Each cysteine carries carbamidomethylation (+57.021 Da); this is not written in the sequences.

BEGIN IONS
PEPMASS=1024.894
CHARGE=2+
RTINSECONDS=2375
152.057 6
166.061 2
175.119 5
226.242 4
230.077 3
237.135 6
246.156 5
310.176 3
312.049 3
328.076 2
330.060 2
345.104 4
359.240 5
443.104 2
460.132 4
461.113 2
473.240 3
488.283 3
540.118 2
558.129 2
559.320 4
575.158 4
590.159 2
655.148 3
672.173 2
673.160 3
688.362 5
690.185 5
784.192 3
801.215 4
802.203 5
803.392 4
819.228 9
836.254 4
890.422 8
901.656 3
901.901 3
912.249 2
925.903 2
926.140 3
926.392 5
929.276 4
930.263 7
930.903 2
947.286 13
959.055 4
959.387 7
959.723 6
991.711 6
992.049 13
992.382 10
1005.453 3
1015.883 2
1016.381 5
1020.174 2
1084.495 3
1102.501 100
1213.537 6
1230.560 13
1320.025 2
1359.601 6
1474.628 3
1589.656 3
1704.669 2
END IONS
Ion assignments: 175.12 y1 +R | 246.16 y2 +A | 359.24 y3 +L | 488.28 y4 +E | 559.32 y5 +A | 688.36 y6 +E | 803.39 y7 +D | 890.42 y8 +S | 1005.45 y9 +D | 1102.50 y10 +P | 1230.56 y11 +Q | 1359.60 y12 +E | 1474.63 y13 +D | 1589.66 y14 +D | 1704.67 y15 +D | 230.08 b2 +DN | 345.10 b3 +D | 460.13 b4 +D | 575.16 b5 +D | 690.19 b6 +D | 819.23 b7 +E | 947.29 b8 +Q | 1084.50 y10-H2O | 1213.54 y11-NH3 | 328.08 b3-NH3 | 443.10 b4-NH3 | 558.13 b5-NH3 | 672.17 b6-H2O | 673.16 b6-NH3 | 801.22 b7-H2O | 802.20 b7-NH3 | 929.28 b8-H2O | 930.26 b8-NH3 | 1015.88 precursor-H2O^2 | 1016.38 precursor-NH3^2 | 461.11 internal-DDDD
Sequences that fit:
#1 DNDDDDEQPDSDEAELAR (confidence 99%)
Elemental formula: C78H117N23O42
Explained intensity: 70%
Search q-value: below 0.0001

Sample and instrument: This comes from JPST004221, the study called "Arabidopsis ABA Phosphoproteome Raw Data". Organism of origin: Arabidopsis thaliana. Conditions of this sample: strain: Col-0; genotype: wild type; material: shoot; treatment: abscisic acid (ABA); dose: 50 µM; time: 90 min; extract: phosphopeptide enrichment (HAMMOC). The proteins had been digested by trypsin. Instrument = Q Exactive; fragmentation = HCD.